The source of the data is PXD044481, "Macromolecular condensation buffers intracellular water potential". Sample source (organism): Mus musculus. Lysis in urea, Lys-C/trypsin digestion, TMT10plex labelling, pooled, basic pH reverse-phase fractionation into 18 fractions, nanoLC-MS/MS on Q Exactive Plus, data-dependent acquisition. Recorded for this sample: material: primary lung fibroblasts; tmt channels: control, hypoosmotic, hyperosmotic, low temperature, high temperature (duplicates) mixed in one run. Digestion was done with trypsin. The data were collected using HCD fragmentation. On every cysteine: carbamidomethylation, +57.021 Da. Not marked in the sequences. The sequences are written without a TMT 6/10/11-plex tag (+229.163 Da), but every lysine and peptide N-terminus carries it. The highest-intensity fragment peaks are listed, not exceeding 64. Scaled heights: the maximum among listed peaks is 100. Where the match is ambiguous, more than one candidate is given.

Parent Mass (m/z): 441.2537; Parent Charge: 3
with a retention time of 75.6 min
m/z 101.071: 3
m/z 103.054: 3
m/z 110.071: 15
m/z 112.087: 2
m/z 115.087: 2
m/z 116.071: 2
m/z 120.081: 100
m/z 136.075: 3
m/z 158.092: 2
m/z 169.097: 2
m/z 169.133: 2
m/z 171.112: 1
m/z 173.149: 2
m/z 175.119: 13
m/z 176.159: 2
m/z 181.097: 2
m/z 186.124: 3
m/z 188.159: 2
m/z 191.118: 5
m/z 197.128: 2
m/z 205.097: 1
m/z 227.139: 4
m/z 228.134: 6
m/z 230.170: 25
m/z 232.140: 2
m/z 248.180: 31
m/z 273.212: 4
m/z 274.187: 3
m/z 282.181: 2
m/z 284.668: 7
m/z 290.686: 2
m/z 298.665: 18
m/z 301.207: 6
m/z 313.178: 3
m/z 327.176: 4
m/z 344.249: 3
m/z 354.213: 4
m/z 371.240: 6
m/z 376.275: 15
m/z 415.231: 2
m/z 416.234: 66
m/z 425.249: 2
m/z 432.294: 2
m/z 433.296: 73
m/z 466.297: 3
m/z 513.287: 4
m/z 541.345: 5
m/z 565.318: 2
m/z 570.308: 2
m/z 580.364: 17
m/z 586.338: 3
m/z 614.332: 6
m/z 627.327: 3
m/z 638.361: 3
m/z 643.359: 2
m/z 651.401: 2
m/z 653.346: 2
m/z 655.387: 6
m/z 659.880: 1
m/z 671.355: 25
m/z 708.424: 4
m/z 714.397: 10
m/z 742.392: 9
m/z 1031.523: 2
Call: ADPTGAFGK [99%]
Formula: C54[13C]8H98N12[15N]2O17; Precursor mass error: -3.8 ppm; Matched intensity: 66%; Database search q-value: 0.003; Protein: Peroxiredoxin-5, mitochondrial (Prdx5, P99029); Position in protein: 147-155; Organism: Mus musculus; Neutral mass: 1320.739 Da; Cleavage: one end was not made by the enzyme
Annotation: F immonium (120.081), y2 (433.296), b2 (416.234), whole tag (230.170), b5 (671.355), y3 (580.364), y1 (376.275), a6 (714.397), b6 (742.392), b1 (301.207), b4 (614.332), y5 (708.424), b3 (513.287), a1 (273.212), a4 (586.338), a5 (643.359), y3 2+ (290.686), b5-H2O (653.346), y4 (651.401), int FG (205.097)